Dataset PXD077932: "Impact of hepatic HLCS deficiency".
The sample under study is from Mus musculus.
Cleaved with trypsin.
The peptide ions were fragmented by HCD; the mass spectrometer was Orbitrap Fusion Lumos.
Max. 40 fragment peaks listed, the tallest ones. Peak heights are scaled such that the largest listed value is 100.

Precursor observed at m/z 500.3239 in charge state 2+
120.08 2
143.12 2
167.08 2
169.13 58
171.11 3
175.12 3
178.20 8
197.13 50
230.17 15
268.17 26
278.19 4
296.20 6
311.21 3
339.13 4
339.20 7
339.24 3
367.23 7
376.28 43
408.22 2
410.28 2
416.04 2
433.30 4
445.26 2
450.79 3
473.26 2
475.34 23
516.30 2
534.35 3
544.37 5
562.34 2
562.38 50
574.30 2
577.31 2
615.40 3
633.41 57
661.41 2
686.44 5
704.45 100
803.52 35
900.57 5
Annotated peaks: 143.12 = VA-CO internal; 169.13 = a2; 171.11 = VA internal; 197.13 = b2; 230.17 = intact tag; 268.17 = PVA internal; 278.19 = b3-H2O; 296.20 = b3; 339.20 = PVAA internal; 339.24 = a4; 367.23 = b4; 376.28 = y1; 450.79 = y7^2+; 475.34 = y2; 544.37 = y3-H2O; 562.38 = y3; 615.40 = y4-H2O; 633.41 = y4; 686.44 = y5-H2O; 704.45 = y5; 803.52 = y6; 900.57 = y7
Potential peptides:
1. VPVAASVK[TMT6plex] [0.99]
Chemical formula: C43[13C]4H83N10[15N]O12
Calculated monoisotopic mass: 998.6327 Da
Precursor error: +0.5 ppm
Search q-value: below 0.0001
Order taken from the database: none